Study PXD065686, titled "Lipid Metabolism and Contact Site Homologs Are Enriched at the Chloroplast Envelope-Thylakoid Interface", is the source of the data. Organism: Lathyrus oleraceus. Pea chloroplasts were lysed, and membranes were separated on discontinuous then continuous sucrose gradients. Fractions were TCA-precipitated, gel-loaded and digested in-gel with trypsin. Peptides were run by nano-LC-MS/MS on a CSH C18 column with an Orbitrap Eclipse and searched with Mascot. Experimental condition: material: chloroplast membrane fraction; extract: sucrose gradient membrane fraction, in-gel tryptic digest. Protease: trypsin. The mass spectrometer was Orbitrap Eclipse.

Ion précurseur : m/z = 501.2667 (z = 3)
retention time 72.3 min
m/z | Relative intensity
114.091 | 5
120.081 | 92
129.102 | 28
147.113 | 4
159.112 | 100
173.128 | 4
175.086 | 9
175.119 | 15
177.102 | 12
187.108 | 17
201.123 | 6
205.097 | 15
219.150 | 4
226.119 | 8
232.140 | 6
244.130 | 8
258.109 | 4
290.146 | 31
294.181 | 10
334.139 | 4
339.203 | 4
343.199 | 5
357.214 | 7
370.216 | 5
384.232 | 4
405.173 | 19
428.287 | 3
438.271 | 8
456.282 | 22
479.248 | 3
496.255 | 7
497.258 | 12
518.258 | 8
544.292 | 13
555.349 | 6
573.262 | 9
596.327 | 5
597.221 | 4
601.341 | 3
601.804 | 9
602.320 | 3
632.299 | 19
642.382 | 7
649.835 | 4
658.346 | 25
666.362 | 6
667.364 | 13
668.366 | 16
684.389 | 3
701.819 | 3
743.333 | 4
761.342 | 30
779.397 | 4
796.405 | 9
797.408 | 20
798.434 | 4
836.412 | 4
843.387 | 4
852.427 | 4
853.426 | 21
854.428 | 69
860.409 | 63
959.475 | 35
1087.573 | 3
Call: SVLDKVVENIDDR
Probability: 99%
Competing matches: n/a
Mods: none | Formula: C63H108N18O24 | Theoretical neutral mass: 1500.7784 Da | Precursor error: -0.1 ppm | Intensity explained: 49% | Species: Pisum sativum | Neutral mass: 1500.778 Da | Order not shown by the fragments: S1-V2
Peak labels: a2 (159.112), y1 (175.119), b2 (187.108), int DK (244.130), y2 (290.146), int DKV (343.199), int LDK (357.214), y3 (405.173), int VLDK (456.282), y4 (518.258), y9++ (544.292), y10++ (601.804), y5 (632.299), b6 (642.382), y11-NH3++ (649.835), y11++ (658.346), y6-H2O (743.333), y6 (761.342), y7-NH3 (843.387), y7 (860.409), y8 (959.475), y9 (1087.573)